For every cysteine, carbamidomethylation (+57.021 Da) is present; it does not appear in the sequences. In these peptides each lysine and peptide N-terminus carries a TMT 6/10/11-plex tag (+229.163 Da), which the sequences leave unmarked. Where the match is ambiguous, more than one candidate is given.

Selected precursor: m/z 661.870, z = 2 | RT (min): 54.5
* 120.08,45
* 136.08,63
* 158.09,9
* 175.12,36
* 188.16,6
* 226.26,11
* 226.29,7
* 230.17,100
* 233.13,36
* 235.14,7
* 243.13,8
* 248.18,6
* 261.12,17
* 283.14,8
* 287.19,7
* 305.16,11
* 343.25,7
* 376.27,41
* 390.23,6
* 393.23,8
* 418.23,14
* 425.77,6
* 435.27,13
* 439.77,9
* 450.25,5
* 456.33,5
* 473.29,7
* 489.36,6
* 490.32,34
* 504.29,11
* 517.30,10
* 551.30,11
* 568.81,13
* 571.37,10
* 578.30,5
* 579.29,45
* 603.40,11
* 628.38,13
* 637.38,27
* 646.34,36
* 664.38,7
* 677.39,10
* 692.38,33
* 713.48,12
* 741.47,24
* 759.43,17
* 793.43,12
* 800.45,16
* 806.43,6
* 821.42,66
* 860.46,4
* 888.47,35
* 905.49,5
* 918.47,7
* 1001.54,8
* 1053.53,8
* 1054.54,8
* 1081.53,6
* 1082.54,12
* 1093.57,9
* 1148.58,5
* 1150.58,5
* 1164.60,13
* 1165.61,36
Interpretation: GMVEIELFR (0.99)
Mods: only the fixed ones
Molecular formula: C57[13C]4H100N13[15N]O16S
Calculated monoisotopic mass: 1321.7267 Da
Matched intensity: 34%
Cleavages seen: 8 of 8
Protein: Structural maintenance of chromosomes protein 5 (SMC5, Q8IY18)
Species: Homo sapiens
Measured neutral mass: 1321.725 Da
Order not fixed by the main ion series: none
Ions assigned: 120.08 (F immonium); 158.09 (y1-NH3); 175.12 (y1); 230.17 (tag ion); 287.19 (b1); 305.16 (y2-NH3); 390.23 (a2); 418.23 (b2); 435.27 (y3); 517.30 (b3); 646.34 (b4); 677.39 (y5); 759.43 (b5); 806.43 (y6); 888.47 (b6); 905.49 (y7); 1001.54 (b7)

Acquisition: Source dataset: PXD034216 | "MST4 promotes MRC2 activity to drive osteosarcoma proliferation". Sample species: Homo sapiens. Sample details: strain: SaOS-2; material: osteosarcoma cells; tmt mix: MST4 overexpression and empty vector control, three replicates each. Proteolysis was carried out with trypsin. How were the spectra acquired? On Orbitrap Fusion, using HCD.